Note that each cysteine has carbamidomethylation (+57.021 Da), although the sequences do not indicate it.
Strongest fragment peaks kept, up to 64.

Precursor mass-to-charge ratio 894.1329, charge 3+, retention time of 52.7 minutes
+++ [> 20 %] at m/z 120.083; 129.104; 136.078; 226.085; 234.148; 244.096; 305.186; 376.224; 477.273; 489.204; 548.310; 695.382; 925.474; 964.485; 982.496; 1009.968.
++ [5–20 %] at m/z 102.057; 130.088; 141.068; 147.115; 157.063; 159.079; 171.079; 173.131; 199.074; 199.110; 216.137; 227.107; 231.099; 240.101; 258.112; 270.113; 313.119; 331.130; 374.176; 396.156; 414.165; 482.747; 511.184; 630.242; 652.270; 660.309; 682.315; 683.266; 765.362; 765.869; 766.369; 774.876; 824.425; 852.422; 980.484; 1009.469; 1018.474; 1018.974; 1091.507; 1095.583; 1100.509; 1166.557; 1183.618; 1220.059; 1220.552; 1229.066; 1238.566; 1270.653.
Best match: KPVGEQINYTITGIDAGAGIMSSTEK
Probability correct: 0.60
Observed mass: 2679.377 Da
Ion assignments:
y1 147.115
y6 682.315
y8 852.422
y10 980.484
y12 1166.557
y1-H2O 129.104
y1-NH3 130.088
immonium E 102.057
immonium Y 136.078

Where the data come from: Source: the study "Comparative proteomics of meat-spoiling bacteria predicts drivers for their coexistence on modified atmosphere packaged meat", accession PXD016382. The sample: material: bacterial cells; medium: meat simulation medium; time: exponential growth phase. The protease here was trypsin. For these measurements the instrument was Q Exactive HF-X and fragmentation was done by HCD.